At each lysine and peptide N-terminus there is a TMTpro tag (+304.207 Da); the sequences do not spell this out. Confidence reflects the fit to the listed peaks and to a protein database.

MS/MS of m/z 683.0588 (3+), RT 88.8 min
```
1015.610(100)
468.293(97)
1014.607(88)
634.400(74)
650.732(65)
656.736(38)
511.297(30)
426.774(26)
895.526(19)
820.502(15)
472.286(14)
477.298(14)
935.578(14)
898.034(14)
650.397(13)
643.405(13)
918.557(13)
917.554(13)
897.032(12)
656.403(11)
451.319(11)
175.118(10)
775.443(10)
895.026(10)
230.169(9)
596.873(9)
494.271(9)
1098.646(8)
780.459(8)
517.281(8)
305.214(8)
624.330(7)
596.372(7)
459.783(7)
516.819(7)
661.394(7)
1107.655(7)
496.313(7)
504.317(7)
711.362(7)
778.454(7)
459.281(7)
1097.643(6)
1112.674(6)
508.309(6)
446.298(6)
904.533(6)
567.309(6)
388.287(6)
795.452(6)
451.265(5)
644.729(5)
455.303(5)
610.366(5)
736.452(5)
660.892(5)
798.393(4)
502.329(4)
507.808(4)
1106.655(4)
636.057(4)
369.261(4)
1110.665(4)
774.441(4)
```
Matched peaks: 175.12 y1 +R; 511.30 y5; 610.37 y6 +V; 820.50 y8 +PL; 917.55 y9 +P; 459.28 y9++; 1014.61 y10 +P; 507.81 y10++; 369.26 b1++ +K; 426.77 b2++ +D; 517.28 b3++ +T[+79.9663]; 494.27 y5-NH3; 1097.64 y11-H3PO4; 935.58 b3-H3PO4; 468.29 b3-H3PO4++; 516.82 b4-H3PO4++; 650.40 precursor-H3PO4+++; 504.32 PPPLV internal; 305.21 whole tag; 459.78 y9++ isotope; 918.56 y9 isotope; 1015.61 y10 isotope; 1098.65 y11-H3PO4 isotope
Match: KDT[+79.9663]PPPLVPPAAR (confidence 99%)
Mods: phosphorylation on T3; Calculated monoisotopic mass: 2046.1524 Da; Share of listed intensity explained: 52%; Bonds covered: 8 of 12; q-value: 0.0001; Order not fixed by the main ion series: P6-L7, P9-A12

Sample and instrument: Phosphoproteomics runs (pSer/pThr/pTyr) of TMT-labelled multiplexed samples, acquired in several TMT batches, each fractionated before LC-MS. The digestion used trypsin. These are HCD spectra.